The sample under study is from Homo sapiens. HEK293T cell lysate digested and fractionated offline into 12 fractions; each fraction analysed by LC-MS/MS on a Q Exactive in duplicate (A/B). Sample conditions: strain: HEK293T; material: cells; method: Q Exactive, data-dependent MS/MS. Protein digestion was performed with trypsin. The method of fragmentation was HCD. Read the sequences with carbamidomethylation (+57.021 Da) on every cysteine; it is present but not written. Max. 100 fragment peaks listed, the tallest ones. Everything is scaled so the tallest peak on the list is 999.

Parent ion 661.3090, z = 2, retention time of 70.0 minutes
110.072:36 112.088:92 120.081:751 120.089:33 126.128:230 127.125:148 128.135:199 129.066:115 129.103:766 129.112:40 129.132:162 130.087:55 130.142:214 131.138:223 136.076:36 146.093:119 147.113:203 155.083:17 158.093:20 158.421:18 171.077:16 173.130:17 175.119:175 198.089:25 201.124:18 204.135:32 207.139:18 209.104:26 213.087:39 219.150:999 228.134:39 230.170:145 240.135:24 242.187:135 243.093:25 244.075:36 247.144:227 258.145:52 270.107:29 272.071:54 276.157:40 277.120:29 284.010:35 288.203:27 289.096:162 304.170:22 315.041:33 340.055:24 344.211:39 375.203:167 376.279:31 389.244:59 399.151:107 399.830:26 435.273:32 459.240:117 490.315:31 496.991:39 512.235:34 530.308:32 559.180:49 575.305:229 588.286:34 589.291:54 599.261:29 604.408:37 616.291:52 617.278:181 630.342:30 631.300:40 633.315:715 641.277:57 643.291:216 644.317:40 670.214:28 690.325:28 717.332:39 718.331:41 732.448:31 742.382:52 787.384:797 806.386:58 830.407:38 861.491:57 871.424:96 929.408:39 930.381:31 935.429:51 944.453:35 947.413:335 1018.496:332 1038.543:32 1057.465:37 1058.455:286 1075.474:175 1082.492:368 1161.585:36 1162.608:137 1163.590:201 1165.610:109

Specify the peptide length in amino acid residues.
The peptide is 11 residues long.

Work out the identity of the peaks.
ion	m/z
a2	219.150
y7	787.384
y1-H2O	129.103
Imm-F	120.081
y8	947.413
y9-NH3	1058.455
y5	575.305
b2	247.144
y1	147.113
y9	1075.474
b3	375.203
internal PDGE	399.151
y3	389.244
internal PDGELQ[Deamidated]	641.277
y1-NH3	130.087
y2-H2O	258.145
y2	276.157
y8-H2O	929.408
y9-H2O	1057.465
internal PDGEL	512.235
y8-NH3	930.381
internal PDG	270.107
y6	690.325

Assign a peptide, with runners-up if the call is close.
FVQCPDGELQ[Deamidated]K (0.99)

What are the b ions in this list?
b2 and b3.